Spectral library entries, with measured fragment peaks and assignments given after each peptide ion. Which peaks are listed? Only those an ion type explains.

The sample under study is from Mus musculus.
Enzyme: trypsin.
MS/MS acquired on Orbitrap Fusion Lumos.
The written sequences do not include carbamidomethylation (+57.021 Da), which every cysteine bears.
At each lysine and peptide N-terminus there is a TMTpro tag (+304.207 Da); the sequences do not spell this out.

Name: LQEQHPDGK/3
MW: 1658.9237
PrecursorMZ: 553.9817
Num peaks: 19
110.071 100 H immonium
185.092 7 internal-PD-CO
213.086 9 internal-PD
235.118 5 internal-HP
240.097 7 internal-QE-H2O
258.108 6 internal-QE
305.214 56 cleaved tag
390.303 19 a1
418.298 64 b1
451.319 36 y1
508.340 43 y2
518.362 5 a2
546.356 47 b2
623.367 31 y3
647.403 13 a3
675.398 54 b3
720.419 52 y4
775.462 13 a4
803.457 47 b4
Probability: 99%

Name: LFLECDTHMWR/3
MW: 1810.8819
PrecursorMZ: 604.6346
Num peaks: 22
110.071 57 H immonium
120.080 30 F immonium
159.091 6 W immonium
175.119 26 y1
305.214 32 cleaved tag
361.198 16 y2
390.303 25 a1
418.298 100 b1
492.238 34 y3
537.371 10 a2
565.366 78 b2
629.297 32 y4
678.450 32 b3
730.344 39 y5
807.492 16 b4
845.370 18 y6
1005.400 29 y7
1082.547 6 b6
1116.432 9 y8-H2O
1134.441 21 y8
1247.525 10 y9
1394.593 11 y10
Probability: 99%

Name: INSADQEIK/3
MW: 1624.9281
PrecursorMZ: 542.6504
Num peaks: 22
240.097 3 internal-QE-H2O
244.092 8 internal-DQ
258.108 4 internal-QE
274.103 3 internal-SAD
305.214 20 cleaved tag
390.303 8 a1
418.298 32 b1
451.319 100 y1
532.340 34 b2
564.403 38 y2
591.377 6 a3
601.362 33 b3-H2O
619.372 41 b3
662.414 6 a4
672.399 5 b4-H2O
673.383 5 b4-NH3
675.434 3 y3-H2O
690.409 20 b4
693.444 16 y3
805.435 25 b5
933.493 7 b6
1062.535 5 b7
Probability: 99%